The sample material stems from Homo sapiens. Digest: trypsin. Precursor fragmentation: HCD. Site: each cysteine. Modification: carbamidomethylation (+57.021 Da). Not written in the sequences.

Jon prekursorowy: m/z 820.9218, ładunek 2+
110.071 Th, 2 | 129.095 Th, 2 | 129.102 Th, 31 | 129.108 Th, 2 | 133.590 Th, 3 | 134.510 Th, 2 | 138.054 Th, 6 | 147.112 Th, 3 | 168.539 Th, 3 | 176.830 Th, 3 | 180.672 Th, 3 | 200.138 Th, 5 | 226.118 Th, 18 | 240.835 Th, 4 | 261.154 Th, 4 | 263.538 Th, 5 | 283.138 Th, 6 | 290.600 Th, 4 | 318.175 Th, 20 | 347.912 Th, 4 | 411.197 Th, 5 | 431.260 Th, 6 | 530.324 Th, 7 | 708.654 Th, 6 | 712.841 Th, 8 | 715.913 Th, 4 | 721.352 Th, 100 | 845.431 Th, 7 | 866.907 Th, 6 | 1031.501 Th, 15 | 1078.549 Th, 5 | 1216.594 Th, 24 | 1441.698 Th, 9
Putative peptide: AKPQGQWAEDVLGNK
Assignment confidence: very strong
Lower-ranked matches: none
Mods: none; Monoisotopic mass: 1639.8318 Da; Precursor error: -1.7 ppm; Bonds covered: 9 of 14; Protein match: MHC class I polypeptide-related sequence A (MICA, Q29983); Neutral mass: 1639.829 Da
Annotation: y1-H2O (129.102), y1 (147.112), b2 (200.138), internal PQ (226.118), y2 (261.154), internal PQG (283.138), y3 (318.175), internal PQGQ (411.197), y4 (431.260), y5 (530.324), y13-NH3²⁺ (712.841), y13²⁺ (721.352), y8 (845.431), y9 (1031.501), y11 (1216.594), y13 (1441.698)